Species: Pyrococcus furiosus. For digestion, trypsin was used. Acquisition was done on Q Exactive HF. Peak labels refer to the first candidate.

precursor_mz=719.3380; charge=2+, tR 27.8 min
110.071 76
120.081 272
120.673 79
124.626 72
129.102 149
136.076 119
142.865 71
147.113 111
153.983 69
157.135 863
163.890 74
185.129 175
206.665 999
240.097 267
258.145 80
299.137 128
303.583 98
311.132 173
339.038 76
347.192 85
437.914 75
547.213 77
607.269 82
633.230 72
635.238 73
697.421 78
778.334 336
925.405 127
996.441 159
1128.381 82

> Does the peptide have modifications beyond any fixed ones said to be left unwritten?
The answer is no.

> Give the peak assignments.
| m/z | ion |
|---|---|
| 157.135 | a2 |
| 778.334 | y7 |
| 120.081 | F immonium |
| 185.129 | b2 |
| 996.441 | y9 |
| 129.102 | y1-H2O |
| 925.405 | y8 |
| 147.113 | y1 |
| 347.192 | y3 |
| 607.269 | y5 |
| 258.145 | y2-H2O |

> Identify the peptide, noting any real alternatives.
AIEQAFGNEMAEK
P(correct): 99%

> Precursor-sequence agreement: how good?
The m/z should be 719.3376 in theory, so the error is +0.6 ppm.

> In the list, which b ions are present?
b2.